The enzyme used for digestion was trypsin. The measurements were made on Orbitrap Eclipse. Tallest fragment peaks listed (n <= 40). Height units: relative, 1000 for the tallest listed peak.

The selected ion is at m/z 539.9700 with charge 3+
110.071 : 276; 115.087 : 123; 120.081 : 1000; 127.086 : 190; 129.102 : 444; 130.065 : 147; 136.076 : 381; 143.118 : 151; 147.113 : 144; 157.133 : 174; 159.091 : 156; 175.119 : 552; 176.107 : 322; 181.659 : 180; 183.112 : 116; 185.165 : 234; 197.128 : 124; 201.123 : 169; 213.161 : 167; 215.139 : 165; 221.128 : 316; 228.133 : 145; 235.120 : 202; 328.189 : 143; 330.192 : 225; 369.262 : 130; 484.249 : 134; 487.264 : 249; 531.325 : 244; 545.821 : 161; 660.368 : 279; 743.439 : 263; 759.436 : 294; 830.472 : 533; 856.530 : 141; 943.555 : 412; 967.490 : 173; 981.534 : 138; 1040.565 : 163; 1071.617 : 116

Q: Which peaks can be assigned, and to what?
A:
| m/z | ion |
|---|---|
| 175.12 | y1 +R |
| 531.33 | y4 +VEK |
| 660.37 | y5 +E |
| 759.44 | y6 +V |
| 830.47 | y7 +A |
| 943.56 | y8 +L |
| 1071.62 | y9 +Q |
| 221.13 | a2 |
| 228.13 | internal GVA |
| 328.19 | internal VEV |
| 120.08 | Imm-F |

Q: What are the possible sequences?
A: FTGVAAQLAVEVEKR
ID confidence: 99%

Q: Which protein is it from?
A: ATP-dependent 6-phosphofructokinase (pfkA, P9WID7), residues 247 to 261.

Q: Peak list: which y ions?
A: y1, y4, y5, y6, y7, y8 and y9.

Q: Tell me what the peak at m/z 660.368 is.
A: m/z 660.368 is assigned as y5, that is, the last 5 residues (EVEKR), charge 1+.

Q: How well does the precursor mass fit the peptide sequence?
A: Theoretical m/z = 539.9701, thus error = -0.3 ppm.